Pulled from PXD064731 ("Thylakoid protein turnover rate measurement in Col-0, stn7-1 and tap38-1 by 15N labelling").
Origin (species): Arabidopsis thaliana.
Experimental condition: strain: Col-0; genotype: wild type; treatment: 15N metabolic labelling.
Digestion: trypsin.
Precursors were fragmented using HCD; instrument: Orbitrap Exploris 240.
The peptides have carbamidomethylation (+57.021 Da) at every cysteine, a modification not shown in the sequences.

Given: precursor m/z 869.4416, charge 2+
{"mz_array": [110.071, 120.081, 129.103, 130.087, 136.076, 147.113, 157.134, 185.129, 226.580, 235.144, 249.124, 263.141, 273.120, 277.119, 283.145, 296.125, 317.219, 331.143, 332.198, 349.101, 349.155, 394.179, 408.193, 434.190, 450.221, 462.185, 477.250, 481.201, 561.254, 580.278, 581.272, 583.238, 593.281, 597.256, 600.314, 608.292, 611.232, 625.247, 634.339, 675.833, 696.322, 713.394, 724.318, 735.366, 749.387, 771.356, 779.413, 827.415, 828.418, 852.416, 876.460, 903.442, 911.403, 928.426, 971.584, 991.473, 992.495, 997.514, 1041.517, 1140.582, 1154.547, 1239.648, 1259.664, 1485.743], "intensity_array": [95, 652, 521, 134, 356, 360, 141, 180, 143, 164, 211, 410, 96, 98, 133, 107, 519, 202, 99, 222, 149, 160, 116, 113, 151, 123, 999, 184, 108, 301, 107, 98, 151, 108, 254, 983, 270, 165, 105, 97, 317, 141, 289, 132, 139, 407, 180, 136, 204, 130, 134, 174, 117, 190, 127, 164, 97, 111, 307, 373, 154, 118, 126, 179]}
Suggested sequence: EPSANVVLSDYISSEK (high, 90%)
Chemical formula: C75H120N18O29
Error: +12.5 ppm
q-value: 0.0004
Precursor neutral mass: 1736.869 Da
Order taken from the database: E1-N5, S9-I12, S13-E15
Peak identities:
y1-H2O: 129.10
y1-NH3: 130.09
Y immonium: 136.08
y1: 147.11
b3-H2O: 296.13
y4: 450.22
b5-H2O: 481.20
b6-H2O: 580.28
y8-NH3: 911.40
y8: 928.43
y9: 1041.52
y10: 1140.58
y11: 1239.65